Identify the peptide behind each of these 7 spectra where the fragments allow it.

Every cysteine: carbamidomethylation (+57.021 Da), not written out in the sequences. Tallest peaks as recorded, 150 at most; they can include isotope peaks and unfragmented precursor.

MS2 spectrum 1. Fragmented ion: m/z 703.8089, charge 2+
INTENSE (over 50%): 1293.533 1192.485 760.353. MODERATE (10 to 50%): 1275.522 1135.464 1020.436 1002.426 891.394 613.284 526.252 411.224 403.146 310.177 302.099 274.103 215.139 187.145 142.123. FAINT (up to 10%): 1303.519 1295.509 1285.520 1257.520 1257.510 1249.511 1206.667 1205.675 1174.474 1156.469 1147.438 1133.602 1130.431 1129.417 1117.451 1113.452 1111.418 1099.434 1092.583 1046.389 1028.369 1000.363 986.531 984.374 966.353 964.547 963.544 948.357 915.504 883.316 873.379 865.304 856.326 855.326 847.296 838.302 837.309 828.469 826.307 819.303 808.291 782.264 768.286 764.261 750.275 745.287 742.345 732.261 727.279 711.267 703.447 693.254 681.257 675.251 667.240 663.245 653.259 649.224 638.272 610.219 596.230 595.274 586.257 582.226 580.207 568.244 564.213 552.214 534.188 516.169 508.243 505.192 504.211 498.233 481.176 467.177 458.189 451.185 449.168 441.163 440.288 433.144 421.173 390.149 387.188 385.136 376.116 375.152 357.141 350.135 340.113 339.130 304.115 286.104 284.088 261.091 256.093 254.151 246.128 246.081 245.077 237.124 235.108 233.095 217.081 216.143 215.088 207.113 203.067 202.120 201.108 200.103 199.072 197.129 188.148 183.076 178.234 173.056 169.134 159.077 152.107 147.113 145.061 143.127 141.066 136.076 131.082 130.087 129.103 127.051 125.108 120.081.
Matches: no peptide assigned

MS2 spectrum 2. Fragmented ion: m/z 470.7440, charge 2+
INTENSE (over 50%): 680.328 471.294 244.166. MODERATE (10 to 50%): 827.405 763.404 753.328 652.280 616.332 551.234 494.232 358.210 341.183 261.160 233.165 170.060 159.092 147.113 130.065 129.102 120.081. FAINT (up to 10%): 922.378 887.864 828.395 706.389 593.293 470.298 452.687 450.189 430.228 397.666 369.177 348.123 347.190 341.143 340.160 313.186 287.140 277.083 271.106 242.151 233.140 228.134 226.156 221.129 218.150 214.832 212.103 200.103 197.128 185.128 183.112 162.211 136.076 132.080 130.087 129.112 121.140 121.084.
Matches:
* IFSVM[Oxidation]EAK: 0.99
Organism: Trichoplusia ni
Stretches of unproven order: none
Peak annotations: 120.081 (F immonium) | 121.084 (F immonium 13C) | 129.102 (y1-H2O) | 130.087 (y1-NH3) | 147.113 (y1) | 218.150 (y2) | 233.165 (a2) | 261.160 (b2) | 347.190 (y3) | 348.123 (int(M[Oxidation]EA)) | 430.228 (y4-CH4SO) | 494.232 (y4) | 593.293 (y5) | 616.332 (y6-CH4SO) | 680.328 (y6) | 763.404 (y7-CH4SO) | 827.405 (y7)

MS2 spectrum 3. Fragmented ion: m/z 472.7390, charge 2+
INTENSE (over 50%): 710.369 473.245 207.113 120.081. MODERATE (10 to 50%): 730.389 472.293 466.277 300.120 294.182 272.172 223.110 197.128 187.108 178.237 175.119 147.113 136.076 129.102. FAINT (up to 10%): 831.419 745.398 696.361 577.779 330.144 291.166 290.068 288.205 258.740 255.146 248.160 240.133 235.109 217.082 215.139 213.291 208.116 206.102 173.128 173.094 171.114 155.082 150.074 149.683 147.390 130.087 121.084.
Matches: none found

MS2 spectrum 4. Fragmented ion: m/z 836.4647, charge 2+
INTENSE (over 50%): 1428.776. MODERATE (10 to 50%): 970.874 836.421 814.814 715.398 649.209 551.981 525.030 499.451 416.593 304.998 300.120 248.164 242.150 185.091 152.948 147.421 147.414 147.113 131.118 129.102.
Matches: none found

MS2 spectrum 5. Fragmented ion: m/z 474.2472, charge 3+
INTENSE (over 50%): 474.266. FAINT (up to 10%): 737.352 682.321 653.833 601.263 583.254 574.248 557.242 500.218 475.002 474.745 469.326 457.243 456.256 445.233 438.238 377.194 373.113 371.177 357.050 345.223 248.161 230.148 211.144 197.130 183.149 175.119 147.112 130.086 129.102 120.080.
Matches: no peptide assigned

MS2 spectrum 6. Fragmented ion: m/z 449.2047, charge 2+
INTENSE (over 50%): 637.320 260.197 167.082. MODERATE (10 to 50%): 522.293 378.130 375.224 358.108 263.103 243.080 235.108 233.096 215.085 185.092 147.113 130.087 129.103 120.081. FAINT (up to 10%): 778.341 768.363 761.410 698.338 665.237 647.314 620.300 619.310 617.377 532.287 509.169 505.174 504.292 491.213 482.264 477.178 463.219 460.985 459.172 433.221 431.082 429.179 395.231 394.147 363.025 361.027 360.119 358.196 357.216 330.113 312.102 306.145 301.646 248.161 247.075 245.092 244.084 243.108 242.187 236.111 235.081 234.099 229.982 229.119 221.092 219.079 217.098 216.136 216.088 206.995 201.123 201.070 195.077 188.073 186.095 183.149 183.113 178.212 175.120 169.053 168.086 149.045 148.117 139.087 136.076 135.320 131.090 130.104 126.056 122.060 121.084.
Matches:
* EMDFDIK: 0.98
Organism: Trichoplusia ni
Stretches of unproven order: none
Peak annotations: 120.081 (F immonium) | 121.084 (F immonium 13C) | 129.103 (y1-H2O) | 130.087 (y1-NH3) | 130.104 (y1-H2O 13C) | 131.090 (y1-NH3 13C) | 147.113 (y1) | 148.117 (y1 13C) | 201.123 (int(DI-CO)) | 219.079 (int(MD-CO)) | 229.119 (int(DI)) | 233.096 (a2) | 234.099 (a2 13C) | 235.108 (int(DF-CO)) | 236.111 (int(DF-CO) 13C) | 242.187 (y2-H2O) | 243.080 (b2-H2O) | 244.084 (b2-H2O 13C) | 247.075 (int(MD)) | 260.197 (y2) | 263.103 (int(DF)) | 357.216 (y3-H2O) | 358.108 (b3-H2O) | 358.196 (y3-NH3) | 375.224 (y3) | 378.130 (int(DFD)) | 394.147 (int(MDF)) | 491.213 (int(DFDI)) | 505.174 (b4-H2O) | 509.169 (int(MDFD)) | 522.293 (y4) | 619.310 (y5-H2O) | 620.300 (y5-NH3) | 637.320 (y5) | 768.363 (y6)

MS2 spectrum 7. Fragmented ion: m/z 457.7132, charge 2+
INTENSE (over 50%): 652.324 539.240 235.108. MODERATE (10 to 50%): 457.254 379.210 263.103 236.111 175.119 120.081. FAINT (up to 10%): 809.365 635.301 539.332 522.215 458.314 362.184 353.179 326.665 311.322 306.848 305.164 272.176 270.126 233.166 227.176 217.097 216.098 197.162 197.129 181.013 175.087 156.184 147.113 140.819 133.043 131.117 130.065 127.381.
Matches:
* DFLCGFR: 0.60
* something unlisted: 0.40
Peak annotations: 120.081 (F immonium) | 133.043 (C(cam) immonium) | 175.119 (y1) | 235.108 (a2) | 236.111 (a2 13C) | 263.103 (b2) | 270.126 (y4++) | 305.164 (y2-NH3) | 326.665 (y5++) | 362.184 (y3-NH3) | 379.210 (y3) | 522.215 (y4-NH3) | 539.240 (y4) | 635.301 (y5-NH3) | 652.324 (y5)

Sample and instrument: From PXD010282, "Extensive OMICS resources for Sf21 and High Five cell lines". Organisms in this study: Spodoptera frugiperda and Trichoplusia ni. Cleaved with trypsin. Peaks come from MaxQuant's processed lists, in which most multiply charged fragments are given as 1+.